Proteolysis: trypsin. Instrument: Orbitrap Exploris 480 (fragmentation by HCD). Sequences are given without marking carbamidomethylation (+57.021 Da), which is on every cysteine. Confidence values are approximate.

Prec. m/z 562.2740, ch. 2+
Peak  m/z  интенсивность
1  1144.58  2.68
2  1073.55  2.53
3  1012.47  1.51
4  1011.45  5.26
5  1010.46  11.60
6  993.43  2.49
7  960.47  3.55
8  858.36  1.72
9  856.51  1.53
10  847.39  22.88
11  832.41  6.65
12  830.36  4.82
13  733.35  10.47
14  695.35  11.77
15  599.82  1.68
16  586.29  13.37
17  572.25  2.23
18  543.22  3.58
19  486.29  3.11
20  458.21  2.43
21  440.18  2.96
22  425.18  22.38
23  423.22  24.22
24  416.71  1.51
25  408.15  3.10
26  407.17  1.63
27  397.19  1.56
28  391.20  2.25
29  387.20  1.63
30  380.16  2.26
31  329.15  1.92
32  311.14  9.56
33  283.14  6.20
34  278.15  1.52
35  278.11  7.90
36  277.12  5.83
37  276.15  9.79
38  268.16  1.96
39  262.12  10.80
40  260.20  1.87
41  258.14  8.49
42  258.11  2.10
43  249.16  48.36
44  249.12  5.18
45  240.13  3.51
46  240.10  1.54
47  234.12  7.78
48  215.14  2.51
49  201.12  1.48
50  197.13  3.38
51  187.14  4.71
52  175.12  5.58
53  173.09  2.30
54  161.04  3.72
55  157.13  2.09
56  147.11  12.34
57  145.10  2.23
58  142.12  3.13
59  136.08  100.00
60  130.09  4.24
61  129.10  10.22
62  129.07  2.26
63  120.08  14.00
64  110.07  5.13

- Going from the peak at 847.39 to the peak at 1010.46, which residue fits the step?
  The gap equals 163.07 and corresponds to tyrosine (Y), which has a residue mass of 163.06.

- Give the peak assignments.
  F immonium at 120.08 | y1-H2O at 129.10 | y1-NH3 at 130.09 | Y immonium at 136.08 | y1 at 147.11 | int NF-CO at 234.12 | int FE-CO at 249.12 | a2 at 249.16 | y2-H2O at 258.14 | int NF at 262.12 | y2 at 276.15 | int FE at 277.12 | int YN at 278.11 | int FY-CO at 283.14 | int FY at 311.14 | b3 at 391.20 | y3 at 423.22 | int YNF at 425.18 | int YFE at 440.18 | int FYF at 458.21 | int NFYF at 572.25 | y4 at 586.29 | y5 at 733.35 | y6-NH3 at 830.36 | y6 at 847.39 | y7-NH3 at 993.43 | y7 at 1010.46

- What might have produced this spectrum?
    LYNFYFEK (0.99)